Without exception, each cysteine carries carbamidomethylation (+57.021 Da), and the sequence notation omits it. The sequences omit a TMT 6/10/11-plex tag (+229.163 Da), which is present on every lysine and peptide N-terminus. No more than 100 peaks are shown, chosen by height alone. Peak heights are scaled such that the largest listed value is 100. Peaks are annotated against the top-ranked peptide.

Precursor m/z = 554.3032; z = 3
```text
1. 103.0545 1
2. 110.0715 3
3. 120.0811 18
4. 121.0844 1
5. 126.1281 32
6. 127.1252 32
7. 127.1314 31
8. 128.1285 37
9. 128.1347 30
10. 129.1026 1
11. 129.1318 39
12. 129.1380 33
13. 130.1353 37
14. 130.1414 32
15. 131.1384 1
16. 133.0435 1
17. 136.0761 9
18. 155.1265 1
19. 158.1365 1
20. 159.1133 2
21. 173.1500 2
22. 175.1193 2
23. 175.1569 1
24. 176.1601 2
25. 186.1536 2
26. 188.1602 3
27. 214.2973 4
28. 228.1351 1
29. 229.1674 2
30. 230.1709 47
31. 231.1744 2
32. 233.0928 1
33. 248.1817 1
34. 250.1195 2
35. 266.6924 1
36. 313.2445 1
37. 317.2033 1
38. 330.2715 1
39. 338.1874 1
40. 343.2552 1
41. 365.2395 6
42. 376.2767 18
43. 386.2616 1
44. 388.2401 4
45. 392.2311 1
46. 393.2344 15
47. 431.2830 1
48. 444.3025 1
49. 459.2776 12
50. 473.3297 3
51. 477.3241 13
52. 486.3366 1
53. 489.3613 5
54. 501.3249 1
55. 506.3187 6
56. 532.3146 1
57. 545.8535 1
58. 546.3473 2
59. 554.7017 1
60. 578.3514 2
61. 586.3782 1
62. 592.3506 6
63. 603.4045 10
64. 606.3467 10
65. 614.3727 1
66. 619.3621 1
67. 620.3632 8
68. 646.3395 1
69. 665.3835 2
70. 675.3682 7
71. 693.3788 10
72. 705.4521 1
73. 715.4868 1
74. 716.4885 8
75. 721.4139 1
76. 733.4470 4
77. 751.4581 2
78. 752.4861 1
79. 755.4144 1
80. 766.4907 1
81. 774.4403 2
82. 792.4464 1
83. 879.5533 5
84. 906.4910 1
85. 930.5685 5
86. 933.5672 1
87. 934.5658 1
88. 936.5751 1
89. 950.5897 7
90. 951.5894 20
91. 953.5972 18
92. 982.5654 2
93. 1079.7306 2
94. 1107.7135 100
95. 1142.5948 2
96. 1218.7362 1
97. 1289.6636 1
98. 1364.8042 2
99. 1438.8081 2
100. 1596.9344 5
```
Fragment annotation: Imm-F = 120.08 | Imm-F 13C = 121.08 | reporter = 126.13 | reporter = 127.13 | reporter = 127.13 | reporter = 128.13 | reporter = 128.13 | reporter = 129.13 | reporter = 129.14 | reporter = 130.14 | reporter = 130.14 | reporter = 131.14 | Imm-Y = 136.08 | cleaved tag = 230.17 | cleaved tag 13C = 231.17 | b1 = 317.20 | y1 = 376.28 | b2 = 388.24 | a3 = 431.28 | b3 = 459.28 | y2 = 477.32 | a4 = 578.35 | y3 = 592.35 | b4 = 606.35 | a5 = 665.38 | b5-H2O = 675.37 | b5 = 693.38 | y4 = 755.41 | b6-H2O = 774.44 | b6 = 792.45 | b7 = 906.49
Shortlist:
1) SAAFSVNYDTK: 99%
Chemical formula: C69[13C]8H119N15[15N]2O23; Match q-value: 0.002; Species: Homo sapiens; Neutral mass: 1659.888 Da; Cleavage: one end was not made by the enzyme; Order not shown by the fragments: none

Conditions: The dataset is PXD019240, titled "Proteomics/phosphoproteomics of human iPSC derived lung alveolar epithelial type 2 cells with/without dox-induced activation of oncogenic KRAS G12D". Species: Homo sapiens. The sample: strain: iPSC line with NKX2-1 GFP and SFTPC tdTomato reporters; material: iPSC-derived alveolar epithelial type 2 cells; genotype: doxycycline-inducible KRAS G12D in AAVS1; extract: whole proteome; tmt mix: doxycycline vs vehicle. Protease: trypsin. Acquired on Q Exactive HF-X. The peak lists were processed by MaxQuant, which moves fragments of known charge to their 1+ m/z.